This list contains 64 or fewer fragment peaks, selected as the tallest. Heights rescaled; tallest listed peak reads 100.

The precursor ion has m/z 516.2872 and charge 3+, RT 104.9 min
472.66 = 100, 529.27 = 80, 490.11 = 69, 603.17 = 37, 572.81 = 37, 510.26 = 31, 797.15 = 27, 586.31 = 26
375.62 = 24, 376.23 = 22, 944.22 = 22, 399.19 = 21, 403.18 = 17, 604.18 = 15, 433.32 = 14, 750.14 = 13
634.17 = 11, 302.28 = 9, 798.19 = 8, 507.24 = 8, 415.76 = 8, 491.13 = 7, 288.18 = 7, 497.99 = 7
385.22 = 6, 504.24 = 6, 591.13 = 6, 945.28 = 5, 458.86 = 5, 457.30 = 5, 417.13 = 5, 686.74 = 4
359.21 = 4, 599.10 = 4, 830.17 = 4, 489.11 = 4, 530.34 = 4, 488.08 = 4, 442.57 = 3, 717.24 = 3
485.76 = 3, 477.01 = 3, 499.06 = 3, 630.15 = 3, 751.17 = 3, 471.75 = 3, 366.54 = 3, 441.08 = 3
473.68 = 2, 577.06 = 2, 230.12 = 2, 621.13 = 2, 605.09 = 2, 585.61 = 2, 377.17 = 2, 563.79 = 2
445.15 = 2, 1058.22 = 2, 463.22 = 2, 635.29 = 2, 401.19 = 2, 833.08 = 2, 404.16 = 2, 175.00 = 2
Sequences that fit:
1. (tmt)-SLFGYFLSDLR - 0.99
Formula: C71[13C]4H112N15[15N]O19; Calculated monoisotopic mass: 1545.8394 Da; Mass error: +0.2 ppm; Share of listed intensity explained: 76%; Cleavages seen: 8 of 10; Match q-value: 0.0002; Source protein: Fructose-2,6-bisphosphatase TIGAR (Tigar, Q8BZA9); Residues: 204-214
Identified fragments:
mz,ion
288.18,y2
302.28,y5++
375.62,y6++
399.19,b5++
403.18,y3
404.16,y3 isotope
457.30,y7++
472.66,b6++
485.76,y8++
490.11,y4
491.13,y4 isotope
510.26,precursor-H2O+++
529.27,b7++
572.81,b8++
577.06,b3
603.17,y5
604.18,y5 isotope
630.15,b9++
634.17,b4
635.29,b4 isotope
686.74,b10++
750.14,y6
751.17,y6 isotope
797.15,b5
798.19,b5 isotope
944.22,b6
945.28,b6 isotope

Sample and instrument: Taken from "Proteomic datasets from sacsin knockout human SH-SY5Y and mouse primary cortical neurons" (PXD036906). This one is from Mus musculus. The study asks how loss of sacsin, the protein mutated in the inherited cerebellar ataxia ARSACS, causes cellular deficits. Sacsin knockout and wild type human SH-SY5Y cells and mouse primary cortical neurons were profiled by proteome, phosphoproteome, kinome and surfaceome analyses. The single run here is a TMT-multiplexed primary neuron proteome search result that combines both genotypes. The enzyme used for digestion was trypsin. Fragmentation mode: CID. Fragments were measured at unit resolution, so match them within 0.5 m/z.